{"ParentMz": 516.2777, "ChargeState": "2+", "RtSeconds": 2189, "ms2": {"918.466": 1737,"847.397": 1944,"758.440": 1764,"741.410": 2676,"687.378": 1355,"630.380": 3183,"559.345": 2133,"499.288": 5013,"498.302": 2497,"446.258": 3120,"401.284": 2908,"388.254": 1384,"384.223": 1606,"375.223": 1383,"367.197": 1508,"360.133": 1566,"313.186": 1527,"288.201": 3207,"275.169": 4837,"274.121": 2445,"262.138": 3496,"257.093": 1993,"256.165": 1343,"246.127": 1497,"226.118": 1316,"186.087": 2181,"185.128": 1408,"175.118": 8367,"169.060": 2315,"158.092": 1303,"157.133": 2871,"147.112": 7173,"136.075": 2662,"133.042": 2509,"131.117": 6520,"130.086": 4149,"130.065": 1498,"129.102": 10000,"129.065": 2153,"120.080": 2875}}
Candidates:
1. LC(+57.02)QALAIDK [secure, 99%]
Modifications: carbamidomethylation on C2; Molecular formula: C44H78N12O14S; Monoisotopic mass: 1030.5481 Da; Mass error: -7.0 ppm; Cleavages seen: 8 of 8; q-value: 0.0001; Protein match: DNA-3-methyladenine glycosylase (Mpg, Q04841); Protein positions: 241-249; Species: Mus musculus; Observed mass: 1030.541 Da
Annotated peaks: 147.11 [y1 +K]; 262.14 [y2 +D]; 375.22 [y3 +I]; 446.26 [y4 +A]; 559.35 [y5 +L]; 630.38 [y6 +A]; 758.44 [y7 +Q]; 918.47 [y8 +C(+57.02)]; 274.12 [b2 +LC(+57.02)]; 129.10 [y1-H2O]; 130.09 [y1-NH3]; 741.41 [y7-NH3]; 246.13 [a2]; 256.17 [internal-ALA]; 313.19 [internal-QAL]; 360.13 [internal-C(+57.02)QA]; 384.22 [internal-QALA]; 133.04 [immonium C(cam)]

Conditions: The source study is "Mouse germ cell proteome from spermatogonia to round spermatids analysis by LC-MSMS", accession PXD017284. Sample source (organism): Mus musculus. Experimental condition: material: male germ cells; fraction: fraction 2. Proteins were proteolysed with trypsin. Data were collected with HCD fragmentation on Q Exactive HF.